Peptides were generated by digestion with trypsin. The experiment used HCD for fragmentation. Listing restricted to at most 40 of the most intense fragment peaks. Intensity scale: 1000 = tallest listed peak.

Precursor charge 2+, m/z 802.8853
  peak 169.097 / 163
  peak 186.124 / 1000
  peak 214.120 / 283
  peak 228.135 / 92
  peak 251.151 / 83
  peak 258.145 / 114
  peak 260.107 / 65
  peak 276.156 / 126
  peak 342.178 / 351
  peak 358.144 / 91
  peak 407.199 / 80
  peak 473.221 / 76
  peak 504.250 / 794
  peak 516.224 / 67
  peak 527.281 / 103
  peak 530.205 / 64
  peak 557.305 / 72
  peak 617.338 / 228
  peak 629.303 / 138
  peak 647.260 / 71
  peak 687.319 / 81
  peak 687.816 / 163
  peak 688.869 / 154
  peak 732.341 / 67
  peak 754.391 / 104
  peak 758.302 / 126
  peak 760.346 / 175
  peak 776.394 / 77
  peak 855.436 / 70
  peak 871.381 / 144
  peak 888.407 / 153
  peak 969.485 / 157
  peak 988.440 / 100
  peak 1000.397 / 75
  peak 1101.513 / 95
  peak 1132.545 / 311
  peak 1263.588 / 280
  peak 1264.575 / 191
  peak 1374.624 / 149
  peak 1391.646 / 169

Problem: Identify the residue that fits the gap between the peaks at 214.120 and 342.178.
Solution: Observed 128.058, residue mass 128.059, matched to glutamine (Q).

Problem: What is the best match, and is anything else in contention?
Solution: NVQMYNTHLPMEK (very strong, 99%)

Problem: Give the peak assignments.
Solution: a2 at 186.12, b2 at 214.12, int. VQ at 228.14, int. HL at 251.15, y2-H2O at 258.15, int. QM at 260.11, y2 at 276.16, b3 at 342.18, int. PME at 358.14, y3 at 407.20, b4 at 473.22, y4 at 504.25, int. YNTH at 516.22, y5 at 617.34, y11-H2O++ at 687.32, y11-NH3++ at 687.82, y6 at 754.39, y7 at 855.44, y8 at 969.49, b8 at 988.44, b9 at 1101.51, y9 at 1132.55, y10 at 1263.59, y11-NH3 at 1374.62, y11 at 1391.65

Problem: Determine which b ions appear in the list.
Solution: b2, b3, b4, b8 and b9.

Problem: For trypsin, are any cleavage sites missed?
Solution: None present.